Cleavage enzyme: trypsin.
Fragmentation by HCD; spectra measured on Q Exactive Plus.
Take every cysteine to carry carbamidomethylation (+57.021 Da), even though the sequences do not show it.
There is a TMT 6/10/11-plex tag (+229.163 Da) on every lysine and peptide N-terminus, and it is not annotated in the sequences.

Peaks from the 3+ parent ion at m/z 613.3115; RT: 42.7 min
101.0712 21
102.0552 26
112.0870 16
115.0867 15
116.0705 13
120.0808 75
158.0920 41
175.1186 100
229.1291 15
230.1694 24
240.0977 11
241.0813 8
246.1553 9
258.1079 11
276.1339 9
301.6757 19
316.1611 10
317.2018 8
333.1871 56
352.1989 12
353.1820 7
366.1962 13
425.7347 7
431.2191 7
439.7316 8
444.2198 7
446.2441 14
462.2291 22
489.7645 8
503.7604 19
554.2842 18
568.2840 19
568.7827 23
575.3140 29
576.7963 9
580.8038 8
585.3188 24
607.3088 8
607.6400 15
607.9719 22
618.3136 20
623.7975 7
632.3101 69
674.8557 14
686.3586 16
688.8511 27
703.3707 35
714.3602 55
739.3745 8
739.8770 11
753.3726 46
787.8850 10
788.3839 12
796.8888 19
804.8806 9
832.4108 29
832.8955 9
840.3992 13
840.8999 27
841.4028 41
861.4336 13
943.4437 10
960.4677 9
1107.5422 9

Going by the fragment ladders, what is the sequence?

The neutral mass is 1836.913 Da for the 3+ precursor at m/z 613.3115.

y series, read from the C-terminus, starting from water plus a proton (19.018):
y1 175.1186: +156.1008 = R
y2 246.1553: +71.0367 = A
y3 333.1871: +87.0318 = S
y4 462.2291: +129.0420 = E
y5 575.3140: +113.0849 = L/I
y6 703.3707: +128.0567 = Q
y7 832.4108: +129.0401 = E
y8 960.4677: +128.0569 = Q
y9 1107.5422: +147.0745 = F
Step from the final y ion to the whole peptide (MH+): 730.38 = an unassigned stretch

Stepping through the b ions from the N-terminus, beginning from a proton (1.007):
b1 317.2018: +316.1945 = S with the terminal +229.16
b2 446.2441: +129.0423 = E

b 446.2441 plus y 1107.5422 differs from the neutral mass plus two protons by 285.14 = tentatively E + R, or V + W, order unknown

That gives SE(285.14 Da)FQEQLESAR; these steps do not settle the rest. I and L are not distinguished.

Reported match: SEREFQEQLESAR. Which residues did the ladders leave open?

The gap of 285.14 is RE, calculated 285.144.
Total: 1836.917 Da calculated, 1836.913 Da from the precursor.

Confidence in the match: almost certain, 99%
Ion assignments: 175.1186: y_1, 246.1553: y_2, 333.1871: y_3, 462.2291: y_4, 575.3140: y_5, 703.3707: y_6, 832.4108: y_7, 960.4677: y_8, 1107.5422: y_9, 317.2018: b_1, 446.2441: b_2, 301.6757: b_3 2+, 366.1962: b_4 2+, 439.7316: b_5 2+, 503.7604: b_6 2+, 568.2840: b_7 2+, 632.3101: b_8 2+, 688.8511: b_9 2+, 753.3726: b_10 2+, 796.8888: b_11 2+, 158.0920: y_1-NH3, 229.1291: y_2-NH3, 316.1611: y_3-NH3, 444.2198: y_4-H2O, 943.4437: y_8-NH3, 585.3188: b_3-NH3, 714.3602: b_4-NH3, 861.4336: b_5-NH3, 431.2191: b_5-NH3 2+, 623.7975: b_8-NH3 2+, 787.8850: b_11-H2O 2+, 607.3088: precursor-H2O 3+, 607.6400: precursor-NH3 3+, 240.0977: int(QE-H2O), 258.1079: int(QE), 276.1339: int(FQ), 101.0712: immonium Q, 102.0552: immonium E, 112.0870: immonium R-NH3, 120.0808: immonium F, 230.1694: intact tag, 568.7827: b_7 2+ isotope, 607.9719: precursor-NH3 3+ isotope, 788.3839: b_11-H2O 2+ isotope